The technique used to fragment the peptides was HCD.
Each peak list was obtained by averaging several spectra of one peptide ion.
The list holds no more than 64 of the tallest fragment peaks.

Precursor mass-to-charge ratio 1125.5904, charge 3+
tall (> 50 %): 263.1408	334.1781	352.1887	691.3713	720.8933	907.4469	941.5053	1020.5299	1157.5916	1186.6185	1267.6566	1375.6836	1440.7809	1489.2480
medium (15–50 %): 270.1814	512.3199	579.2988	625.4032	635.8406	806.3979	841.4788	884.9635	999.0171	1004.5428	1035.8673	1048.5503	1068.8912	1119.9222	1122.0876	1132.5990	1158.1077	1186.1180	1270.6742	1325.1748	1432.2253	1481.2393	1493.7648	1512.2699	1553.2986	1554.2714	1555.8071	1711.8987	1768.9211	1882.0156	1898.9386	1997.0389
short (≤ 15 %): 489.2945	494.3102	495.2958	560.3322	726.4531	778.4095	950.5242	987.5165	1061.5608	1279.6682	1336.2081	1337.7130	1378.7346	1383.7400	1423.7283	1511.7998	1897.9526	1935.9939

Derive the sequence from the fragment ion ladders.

The precursor has m/z 1125.5904 and charge 3+, which gives a neutral mass of 3373.749 Da.

y ladder as read from the C-terminus, with water plus a proton (19.018) as the base:
y(n) 489.2945: +470.2767 = a gap, left open
y(n) 560.3322: +71.0377 = A
y(n) 691.3713: +131.0391 = M
y(n) 806.3979: +115.0266 = D
y(n) 907.4469: +101.0490 = T
y(n) 1020.5299: +113.0830 = L/I
y(n) 1157.5916: +137.0617 = H
y(n) 1270.6742: +113.0826 = L/I
y(n) 1440.7809: +170.1067 = a gap that fits A + V, or G + L/I (order open)
y(n) 1555.8071: +115.0262 = D
y(n) 1711.8987: +156.0916 = a gap that fits R, or G + V (order open)
y(n) 1768.9211: +57.0224 = G
y(n) 1882.0156: +113.0945 = L/I
y(n) 1997.0389: +115.0233 = D
From the last y ion up to MH+: 1377.72 = a gap, left open

b ladder from the N-terminus, baseline proton = 1.007:
b(n) 270.1814: +269.1741 = a gap that fits L/I + R (order open)
b(n) 512.3199: +242.1385 = a gap that fits E + L/I, or K + N (order open)
b(n) 625.4032: +113.0833 = L/I
b(n) 726.4531: +101.0499 = T
b(n) 841.4788: +115.0257 = D
b(n) 1004.5428: +163.0640 = Y
b(n) 1061.5608: +57.0180 = G
b(n) 1132.5990: +71.0382 = A
b(n) 1279.6682: +147.0692 = F
b(n) 1378.7346: +99.0664 = V
b(n) 1493.7648: +115.0302 = D

From these steps alone: [269.1741 Da][242.1385 Da]LTDYGAFVDLG[156.0916 Da]D[170.1067 Da]LHLTDMA[470.2767 Da]. Any L could be I.

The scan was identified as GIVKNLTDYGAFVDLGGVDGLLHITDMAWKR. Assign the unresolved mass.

GIV accounts for the 269.1741 gap (calc. 269.174).
KN accounts for the 242.1385 gap (calc. 242.138).
GV accounts for the 156.0916 gap (calc. 156.090).
GL accounts for the 170.1067 gap (calc. 170.106).
WKR accounts for the 470.2767 gap (calc. 470.275).
The peptide's calculated mass is 3373.749 Da.

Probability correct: 0.99
Marked peaks: y3 489.29, y4 560.33, y5 691.37, y6 806.40, y7 907.45, y8 1020.53, y9 1157.59, y9++ 579.30, y10 1270.67, y10++ 635.84, y12 1440.78, y12++ 720.89, y13 1555.81, y13++ 778.41, y15 1711.90, y16 1768.92, y16++ 884.96, y17 1882.02, y17++ 941.51, y18 1997.04, y18++ 999.02, y19++ 1048.55, y20++ 1122.09, y22++ 1186.12, y23++ 1267.66, y25++ 1375.68, y26++ 1432.23, y27++ 1489.25, y28++ 1553.30, y28+++ 1035.87, y29+++ 1068.89, b3 270.18, b5 512.32, b6 625.40, b7 726.45, b8 841.48, b9 1004.54, b10 1061.56, b11 1132.60, b12 1279.67, b13 1378.73, b14 1493.76, b5-H2O 494.31, b5-NH3 495.30, b9-NH3 987.52, precursor-NH3+++ 1119.92, y22++ isotope 1186.62